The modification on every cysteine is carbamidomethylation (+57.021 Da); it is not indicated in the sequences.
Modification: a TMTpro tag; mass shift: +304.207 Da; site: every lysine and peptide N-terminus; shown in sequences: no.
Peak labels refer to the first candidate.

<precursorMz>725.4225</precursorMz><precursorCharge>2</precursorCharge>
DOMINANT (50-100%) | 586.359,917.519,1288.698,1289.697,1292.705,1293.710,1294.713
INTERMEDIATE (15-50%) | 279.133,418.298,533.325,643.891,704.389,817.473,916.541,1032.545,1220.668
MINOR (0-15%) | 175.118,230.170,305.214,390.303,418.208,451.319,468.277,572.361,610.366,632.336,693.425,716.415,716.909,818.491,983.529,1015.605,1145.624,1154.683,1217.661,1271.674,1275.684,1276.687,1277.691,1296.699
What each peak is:
279.133,y2+
305.214,cleaved tag
390.303,a1+
418.208,y3-NH3+
418.298,b1+
533.325,b2+
586.359,b8++
704.389,b4+
716.415,p-H2O++
716.909,p-NH3++
817.473,b5+
916.541,b6+
917.519,y8+
1015.605,b7+
1032.545,y9+
1154.683,b8-NH3+
Likeliest peptide: IDGNLVVRPY (99%)
Modified residues: only the fixed ones
Chemical formula: C60[13C]7H109N15[15N]2O18
Calculated mass: 1448.8312 Da
Precursor error: -0.5 ppm
From protein: NADH-cytochrome b5 reductase 3 (CYB5R3, P00387)
Position in protein: 85-94
Organism: Homo sapiens
Precursor neutral mass: 1448.830 Da
Specificity: one end was not made by the enzyme
Order not shown by the fragments: G3-N4, P9-Y10

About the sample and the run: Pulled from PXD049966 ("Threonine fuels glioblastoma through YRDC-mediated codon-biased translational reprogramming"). This sample is of Homo sapiens origin. Recorded for this sample: strain: GSC456; material: glioblastoma stem cells; health: glioblastoma; fraction: 04. The digest was prepared with trypsin. Instrument used: Orbitrap Fusion Lumos. Fragmentation used: HCD.